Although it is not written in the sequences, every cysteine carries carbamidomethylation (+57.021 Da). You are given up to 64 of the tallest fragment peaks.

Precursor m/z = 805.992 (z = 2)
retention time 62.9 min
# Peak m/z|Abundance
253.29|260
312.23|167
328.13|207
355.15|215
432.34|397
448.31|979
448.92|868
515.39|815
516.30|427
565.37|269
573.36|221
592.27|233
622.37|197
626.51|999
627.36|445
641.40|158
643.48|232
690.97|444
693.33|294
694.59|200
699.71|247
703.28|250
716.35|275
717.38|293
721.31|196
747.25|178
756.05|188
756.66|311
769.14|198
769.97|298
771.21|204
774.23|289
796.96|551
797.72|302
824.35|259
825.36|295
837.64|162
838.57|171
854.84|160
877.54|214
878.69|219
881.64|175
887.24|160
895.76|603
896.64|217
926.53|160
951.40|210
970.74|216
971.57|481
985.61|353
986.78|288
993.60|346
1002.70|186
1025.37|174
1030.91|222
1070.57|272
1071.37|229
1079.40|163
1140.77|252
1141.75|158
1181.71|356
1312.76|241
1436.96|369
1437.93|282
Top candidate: AVLAVFDLRPAAIVR
Chance of being right: 90%
Mods: none
Molecular formula: C75H127N21O18
Monoisotopic mass: 1609.9668 Da
Share of listed intensity explained: 33%
Cleavages seen: 5 of 14
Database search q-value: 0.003
Source protein: S-adenosylmethionine synthase (metK, U1GJ98)
Taxon: Cutibacterium granulosum
Residues the ladder does not order: A1-V2, L3-A4, V5-D7, L8-R9, P10-V14
Peak labels: b4 355.15 | y8^2 448.31 | a6 573.36 | y6 626.51 | y6 13C 627.36 | b7 716.35 | y13^2 721.31 | precursor-H2O^2 796.96 | y8-NH3 878.69 | y8 895.76 | y8 13C 896.64 | b9 985.61 | y10-NH3 1140.77 | y10-NH3 13C 1141.75 | b14 1436.96 | b14 13C 1437.93

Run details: Organism: Cutibacterium granulosum DSM 20700. Proteins were cut into peptides with trypsin. Instrument and fragmentation method: Orbitrap Fusion Lumos, CID. Fragments were measured at unit resolution, so match them within 0.5 m/z.